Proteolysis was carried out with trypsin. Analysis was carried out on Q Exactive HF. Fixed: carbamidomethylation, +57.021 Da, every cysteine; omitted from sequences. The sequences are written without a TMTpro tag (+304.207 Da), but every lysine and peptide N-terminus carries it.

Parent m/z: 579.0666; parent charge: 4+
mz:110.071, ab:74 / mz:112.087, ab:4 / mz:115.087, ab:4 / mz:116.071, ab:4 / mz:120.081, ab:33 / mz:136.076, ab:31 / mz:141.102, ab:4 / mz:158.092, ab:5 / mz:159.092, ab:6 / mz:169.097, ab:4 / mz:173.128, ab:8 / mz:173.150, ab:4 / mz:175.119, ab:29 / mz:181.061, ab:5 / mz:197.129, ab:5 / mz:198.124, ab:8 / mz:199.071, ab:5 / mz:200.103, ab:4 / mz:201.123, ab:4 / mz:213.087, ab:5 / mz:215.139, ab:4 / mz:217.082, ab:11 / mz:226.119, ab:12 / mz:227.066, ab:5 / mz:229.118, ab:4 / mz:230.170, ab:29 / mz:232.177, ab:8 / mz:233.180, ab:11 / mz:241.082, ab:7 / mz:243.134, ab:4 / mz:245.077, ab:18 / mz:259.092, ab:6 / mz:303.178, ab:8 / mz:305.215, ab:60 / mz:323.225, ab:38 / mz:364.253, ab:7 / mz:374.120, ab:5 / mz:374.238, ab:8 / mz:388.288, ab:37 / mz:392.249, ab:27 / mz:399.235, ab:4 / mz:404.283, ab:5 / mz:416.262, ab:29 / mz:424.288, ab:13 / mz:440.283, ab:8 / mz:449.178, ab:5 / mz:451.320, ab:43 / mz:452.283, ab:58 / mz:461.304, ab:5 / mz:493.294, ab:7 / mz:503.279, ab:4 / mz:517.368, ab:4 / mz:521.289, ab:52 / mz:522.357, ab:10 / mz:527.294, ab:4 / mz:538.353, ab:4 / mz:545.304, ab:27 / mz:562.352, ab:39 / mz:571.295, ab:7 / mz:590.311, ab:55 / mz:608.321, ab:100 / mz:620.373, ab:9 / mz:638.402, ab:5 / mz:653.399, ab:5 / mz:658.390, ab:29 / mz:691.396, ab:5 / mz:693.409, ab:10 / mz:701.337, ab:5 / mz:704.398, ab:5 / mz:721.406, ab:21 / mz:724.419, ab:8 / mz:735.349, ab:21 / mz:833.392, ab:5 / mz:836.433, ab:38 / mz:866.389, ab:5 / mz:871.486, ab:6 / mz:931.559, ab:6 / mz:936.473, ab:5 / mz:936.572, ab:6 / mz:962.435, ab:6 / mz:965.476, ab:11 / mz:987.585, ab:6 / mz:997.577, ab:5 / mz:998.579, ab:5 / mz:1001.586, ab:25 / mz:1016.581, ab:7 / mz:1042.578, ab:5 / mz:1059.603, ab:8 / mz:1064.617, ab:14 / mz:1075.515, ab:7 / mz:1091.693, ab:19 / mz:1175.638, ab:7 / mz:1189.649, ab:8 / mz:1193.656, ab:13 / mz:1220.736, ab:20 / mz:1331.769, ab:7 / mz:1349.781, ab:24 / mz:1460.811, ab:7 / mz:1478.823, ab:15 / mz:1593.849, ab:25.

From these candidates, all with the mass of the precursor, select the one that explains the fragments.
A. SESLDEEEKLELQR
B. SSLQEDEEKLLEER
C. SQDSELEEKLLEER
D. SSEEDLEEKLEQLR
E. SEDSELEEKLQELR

Option A. Matched b and y fragment ions: 11 for A, 6 for B, 5 for C, 7 for D and 6 for E.

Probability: 99%
Fragment assignments:
175.119 → y1 +R
303.178 → y2 +Q
416.262 → y3 +L
545.304 → y4 +E
658.390 → y5 +L
392.249 → b1 +S
521.289 → b2 +E
608.321 → b3 +S
721.406 → b4 +L
836.433 → b5 +D
965.476 → b6 +E
158.092 → y1-NH3
399.235 → y3-NH3
527.294 → y4-H2O
503.279 → b2-H2O
590.311 → b3-H2O
364.253 → a1
493.294 → a2
693.409 → a4
374.120 → internal-DEE
691.396 → internal-EEK
112.087 → imm. R-NH3
305.215 → tag ion